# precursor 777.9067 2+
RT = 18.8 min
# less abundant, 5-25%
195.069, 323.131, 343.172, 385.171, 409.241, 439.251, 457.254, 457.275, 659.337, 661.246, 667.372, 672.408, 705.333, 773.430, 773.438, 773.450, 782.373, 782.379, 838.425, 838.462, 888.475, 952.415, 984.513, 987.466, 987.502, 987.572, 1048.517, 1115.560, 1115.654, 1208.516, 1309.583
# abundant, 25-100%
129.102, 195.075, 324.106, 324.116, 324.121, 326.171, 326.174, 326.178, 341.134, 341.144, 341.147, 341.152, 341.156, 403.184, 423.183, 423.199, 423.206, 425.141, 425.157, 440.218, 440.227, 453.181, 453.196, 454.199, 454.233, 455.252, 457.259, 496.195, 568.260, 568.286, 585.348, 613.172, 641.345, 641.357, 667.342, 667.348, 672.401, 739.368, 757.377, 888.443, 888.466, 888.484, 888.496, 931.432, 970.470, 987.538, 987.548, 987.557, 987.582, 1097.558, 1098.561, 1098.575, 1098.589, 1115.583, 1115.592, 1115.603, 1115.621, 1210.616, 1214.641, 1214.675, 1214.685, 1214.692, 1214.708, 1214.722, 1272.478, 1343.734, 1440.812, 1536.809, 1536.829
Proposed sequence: NPEVQVDTSKPDIL
Confidence: 0.99
Modifications: none | Elemental formula: C67H111N17O25 | Mass error: +3.3 ppm | Backbone bonds with an ion: 10 of 13 | Protein match: Glypican-4 (GPC4, O75487) | Residues: 447-460 | Taxon: Homo sapiens | Measured neutral mass: 1553.799 Da | Order not shown by the fragments: P11-L14
Peak assignments:
y4	457.259
y5 +K	585.348
y6 +S	672.401
y7 +T	773.438
y8 +D	888.466
y9 +V	987.538
y10 +Q	1115.592
y11 +V	1214.675
y12 +E	1343.734
y13 +P	1440.812
b3 +NPE	341.147
b4 +V	440.218
b5 +Q	568.260
b6 +V	667.342
b7 +D	782.373
b9 +TS	970.470
b10 +K	1098.561
y4-H2O	439.251
y10-H2O	1097.558
b2-NH3	195.075
b3-H2O	323.131
b3-NH3	324.121
b4-NH3	423.183
b9-H2O	952.415
internal-PEV	326.171
internal-VDTS	403.184
internal-PEVQ	454.233
y10-H2O 13C	1098.575

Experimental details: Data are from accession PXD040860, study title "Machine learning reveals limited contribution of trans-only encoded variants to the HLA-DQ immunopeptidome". Organism: Homo sapiens. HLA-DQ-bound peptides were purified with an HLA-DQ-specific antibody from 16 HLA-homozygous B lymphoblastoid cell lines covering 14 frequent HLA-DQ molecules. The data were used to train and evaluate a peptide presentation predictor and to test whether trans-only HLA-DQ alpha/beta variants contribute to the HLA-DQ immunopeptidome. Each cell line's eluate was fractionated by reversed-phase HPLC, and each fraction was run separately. Recorded for this sample: run type: fraction series; strain: IHW09093; material: HLA-homozygous B lymphoblastoid cells; medium: RPMI with 15% fetal bovine serum and sodium pyruvate; extract: HLA-DQ-bound peptides (SPVL3 antibody affinity eluate); fraction: RP-HPLC fraction 20. The peptides were measured without protease digestion. Source instrument: TripleTOF 5600.